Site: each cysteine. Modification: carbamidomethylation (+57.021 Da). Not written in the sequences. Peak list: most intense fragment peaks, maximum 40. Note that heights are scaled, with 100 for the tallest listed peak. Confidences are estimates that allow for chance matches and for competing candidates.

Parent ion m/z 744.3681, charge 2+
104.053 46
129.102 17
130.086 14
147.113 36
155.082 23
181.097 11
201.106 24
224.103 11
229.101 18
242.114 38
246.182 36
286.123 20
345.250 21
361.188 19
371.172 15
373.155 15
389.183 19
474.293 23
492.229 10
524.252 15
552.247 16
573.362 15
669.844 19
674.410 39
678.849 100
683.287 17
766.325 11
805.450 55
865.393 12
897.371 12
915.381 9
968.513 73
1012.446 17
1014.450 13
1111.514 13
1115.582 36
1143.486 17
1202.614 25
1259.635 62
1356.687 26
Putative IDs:
1. MPGSFYMTVEVVK 99%
Mods: none; Molecular formula: C68H106N14O19S2; Calculated monoisotopic mass: 1486.7200 Da; Error: +1.1 ppm; Intensity explained: 88%; Bonds covered: 12 of 12; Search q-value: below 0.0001; Neutral mass: 1486.722 Da; Order not fixed by the main ion series: none
Assigned peaks:
  104.05 immonium M
  129.10 y1-H2O
  130.09 y1-NH3
  147.11 y1
  155.08 PG internal
  201.11 a2
  224.10 PGS-H2O internal
  229.10 b2
  242.11 PGS internal
  246.18 y2
  286.12 b3
  345.25 y3
  373.16 b4
  389.18 PGSF internal
  474.29 y4
  552.25 PGSFY internal
  573.36 y5
  669.84 y12-H2O++
  674.41 y6
  678.85 y12++
  683.29 b6
  805.45 y7
  897.37 b8-H2O
  915.38 b8
  968.51 y8
  1014.45 b9
  1115.58 y9
  1143.49 b10
  1202.61 y10
  1259.64 y11
  1356.69 y12

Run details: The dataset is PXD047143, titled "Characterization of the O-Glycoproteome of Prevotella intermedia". Sample source (organism): Prevotella intermedia ATCC 25611 = DSM 20706. Sample details: strain: ATCC 25611. Protein cleavage by trypsin. MS instrument: Orbitrap Fusion Lumos.